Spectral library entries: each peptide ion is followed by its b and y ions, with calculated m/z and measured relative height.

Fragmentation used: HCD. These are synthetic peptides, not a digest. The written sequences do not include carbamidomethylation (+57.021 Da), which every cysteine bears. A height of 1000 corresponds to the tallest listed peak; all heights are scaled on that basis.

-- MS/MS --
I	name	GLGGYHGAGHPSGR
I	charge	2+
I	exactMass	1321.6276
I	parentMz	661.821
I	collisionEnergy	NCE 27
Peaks
mz:416.2252 int:872 = y(4)
mz:438.2152 int:780 = y(9)²⁺
mz:448.2191 int:97 = b(5)
mz:519.7468 int:205 = y(10)²⁺
mz:548.2576 int:223 = y(11)²⁺
mz:553.2841 int:104 = y(5)
mz:576.7683 int:1000 = y(12)²⁺
mz:585.2780 int:567 = b(6)
mz:610.3056 int:295 = y(6)
mz:681.3427 int:161 = y(7)
mz:713.3365 int:223 = b(8)
mz:738.3641 int:929 = y(8)
mz:875.4231 int:415 = y(9)
mz:907.4169 int:743 = b(10)
mz:1095.5078 int:118 = y(11)

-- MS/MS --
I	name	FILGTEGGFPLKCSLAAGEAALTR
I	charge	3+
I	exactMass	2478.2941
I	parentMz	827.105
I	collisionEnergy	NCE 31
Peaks
mz:175.1190 int:115 = y(1)
mz:261.1598 int:928 = b(2)
mz:276.1666 int:55 = y(2)
mz:374.2438 int:78 = b(3)
mz:389.2507 int:56 = y(3)
mz:431.2653 int:57 = b(4)
mz:460.2878 int:88 = y(4)
mz:531.3250 int:212 = y(5)
mz:532.3130 int:60 = b(5)
mz:660.3675 int:122 = y(6)
mz:674.3561 int:148 = y(13)²⁺
mz:717.3890 int:708 = y(7)
mz:718.3770 int:161 = b(7)
mz:779.4245 int:447 = y(15)²⁺
mz:788.4261 int:678 = y(8)
mz:846.4449 int:62 = b(16)²⁺
mz:852.9587 int:147 = y(16)²⁺
mz:859.4632 int:671 = y(9)
mz:881.4694 int:172 = y(17)²⁺
mz:881.9634 int:51 = b(17)²⁺
mz:909.9802 int:383 = y(18)²⁺
mz:910.4742 int:322 = b(18)²⁺
mz:922.4669 int:76 = b(9)
mz:972.5472 int:140 = y(10)
mz:974.5015 int:273 = y(19)²⁺
mz:974.9955 int:211 = b(19)²⁺
mz:1019.5197 int:146 = b(10)
mz:1025.0253 int:185 = y(20)²⁺
mz:1053.5360 int:1000 = y(21)²⁺
mz:1059.5793 int:145 = y(11)
mz:1110.0781 int:600 = y(22)²⁺
mz:1132.6038 int:46 = b(11)
mz:1219.6100 int:261 = y(12)
mz:1347.7050 int:69 = y(13)
mz:1557.8418 int:104 = y(15)

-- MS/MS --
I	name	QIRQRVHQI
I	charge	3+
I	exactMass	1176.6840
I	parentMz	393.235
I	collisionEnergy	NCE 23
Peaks
mz:132.1019 int:68 = y(1)
mz:242.1499 int:124 = b(2)
mz:260.1605 int:46 = y(2)
mz:341.7090 int:17 = b(5)²⁺
mz:459.7727 int:1000 = b(7)²⁺
mz:468.7780 int:24 = y(7)²⁺
mz:523.8019 int:485 = b(8)²⁺

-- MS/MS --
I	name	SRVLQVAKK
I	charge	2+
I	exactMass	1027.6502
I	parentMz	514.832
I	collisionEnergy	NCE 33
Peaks
mz:147.1128 int:568 = y(1)
mz:244.1404 int:38 = b(2)
mz:275.2078 int:312 = y(2)
mz:292.6794 int:122 = b(5)²⁺
mz:342.2136 int:39 = b(6)²⁺
mz:343.2088 int:21 = b(3)
mz:346.2449 int:114 = y(3)
mz:445.3133 int:68 = y(4)
mz:456.2929 int:92 = b(4)
mz:573.3719 int:21 = y(5)
mz:584.3515 int:406 = b(5)
mz:683.4199 int:549 = b(6)
mz:686.4559 int:37 = y(6)
mz:754.4570 int:1000 = b(7)
mz:785.5244 int:70 = y(7)
mz:882.5519 int:687 = b(8)

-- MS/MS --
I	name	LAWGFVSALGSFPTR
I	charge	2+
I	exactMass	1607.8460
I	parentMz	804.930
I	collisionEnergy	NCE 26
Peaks
mz:175.1190 int:37 = y(1)
mz:185.1284 int:88 = b(2)
mz:276.1666 int:17 = y(2)
mz:371.2078 int:54 = b(3)
mz:373.2194 int:253 = y(3)
mz:389.2163 int:58 = y(7)²⁺
mz:428.2292 int:185 = b(4)
mz:520.2878 int:114 = y(4)
mz:575.2977 int:189 = b(5)
mz:607.3198 int:116 = y(5)
mz:664.3413 int:612 = y(6)
mz:674.3661 int:132 = b(6)
mz:712.8697 int:284 = y(13)²⁺
mz:761.3981 int:75 = b(7)
mz:777.4254 int:372 = y(7)
mz:832.4352 int:77 = b(8)
mz:848.4625 int:304 = y(8)
mz:935.4945 int:1000 = y(9)
mz:945.5193 int:40 = b(9)
mz:1002.5407 int:20 = b(10)
mz:1034.5629 int:606 = y(10)
mz:1181.6313 int:256 = y(11)
mz:1238.6528 int:486 = y(12)
mz:1424.7321 int:76 = y(13)

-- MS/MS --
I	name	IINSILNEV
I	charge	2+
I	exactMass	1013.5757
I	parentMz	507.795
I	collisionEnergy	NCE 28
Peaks
mz:118.0863 int:1000 = y(1)
mz:227.1754 int:592 = b(2)
mz:341.2183 int:234 = b(3)
mz:428.2504 int:626 = b(4)
mz:541.3344 int:333 = b(5)
mz:897.5040 int:201 = b(8)

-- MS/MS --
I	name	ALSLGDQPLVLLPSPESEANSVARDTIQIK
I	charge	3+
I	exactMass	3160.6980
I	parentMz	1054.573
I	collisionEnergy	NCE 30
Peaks
mz:147.1128 int:110 = y(1)
mz:185.1284 int:118 = b(2)
mz:260.1969 int:82 = y(2)
mz:272.1605 int:267 = b(3)
mz:388.2554 int:84 = y(3)
mz:602.3872 int:71 = y(5)
mz:685.3515 int:127 = b(7)
mz:879.4550 int:167 = y(16)²⁺
mz:971.4974 int:1000 = y(18)²⁺
mz:994.5568 int:138 = b(10)
mz:1028.0394 int:358 = y(19)²⁺
mz:1084.5815 int:294 = y(20)²⁺
mz:1134.1157 int:154 = y(21)²⁺
mz:1239.1841 int:377 = y(23)²⁺
mz:1941.9877 int:170 = y(18)

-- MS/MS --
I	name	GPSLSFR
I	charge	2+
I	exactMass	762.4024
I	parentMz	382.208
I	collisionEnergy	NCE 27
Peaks
mz:155.0815 int:222 = b(2)
mz:175.1190 int:60 = y(1)
mz:242.1135 int:111 = b(3)
mz:322.1874 int:49 = y(2)
mz:353.6978 int:193 = y(6)²⁺
mz:355.1976 int:7 = b(4)
mz:409.2194 int:397 = y(3)
mz:522.3035 int:283 = y(4)
mz:609.3355 int:1000 = y(5)
mz:706.3882 int:7 = y(6)